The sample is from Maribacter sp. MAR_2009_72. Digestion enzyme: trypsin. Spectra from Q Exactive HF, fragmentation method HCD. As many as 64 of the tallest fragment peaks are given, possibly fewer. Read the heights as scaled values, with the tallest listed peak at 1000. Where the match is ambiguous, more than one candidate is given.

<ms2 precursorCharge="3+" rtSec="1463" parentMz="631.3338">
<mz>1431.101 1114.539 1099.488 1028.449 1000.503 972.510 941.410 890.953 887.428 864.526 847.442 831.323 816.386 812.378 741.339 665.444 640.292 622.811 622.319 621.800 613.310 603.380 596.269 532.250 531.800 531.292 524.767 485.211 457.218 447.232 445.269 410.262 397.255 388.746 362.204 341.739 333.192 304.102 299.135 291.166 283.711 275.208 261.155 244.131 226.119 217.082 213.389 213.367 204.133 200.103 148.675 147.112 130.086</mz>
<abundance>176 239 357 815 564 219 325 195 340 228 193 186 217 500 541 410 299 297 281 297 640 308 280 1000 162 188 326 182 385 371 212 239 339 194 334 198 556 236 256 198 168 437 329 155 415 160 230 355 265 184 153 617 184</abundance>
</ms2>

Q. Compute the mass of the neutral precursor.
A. With 1.00728 as the proton mass, (m/z − 1.00728) × 3 = 1890.980 Da.

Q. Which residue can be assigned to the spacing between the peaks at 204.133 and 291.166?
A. Peak-to-peak difference 87.033; matches serine (S), residue mass 87.032.

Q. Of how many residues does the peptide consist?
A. It contains 18 residues.

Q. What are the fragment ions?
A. 147.112 [y1], 204.133 [y2], 291.166 [y3], 362.204 [y4], 640.292 [y6], 741.339 [y7], 812.378 [y8], 941.410 [y9], 1028.449 [y10], 1099.488 [y11], 665.444 [b6], 397.255 [b7++], 130.086 [y1-NH3], 388.746 [b7-NH3++], 531.800 [b10-H2O++]

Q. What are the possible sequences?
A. KRVPLAQASEATYDASGK [99%]

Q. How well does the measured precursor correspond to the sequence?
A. From the calculated m/z, 631.3339, an error of -0.2 ppm follows.

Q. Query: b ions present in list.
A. b6 and b7.

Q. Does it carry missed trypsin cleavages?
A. 2, namely after K1 and R2.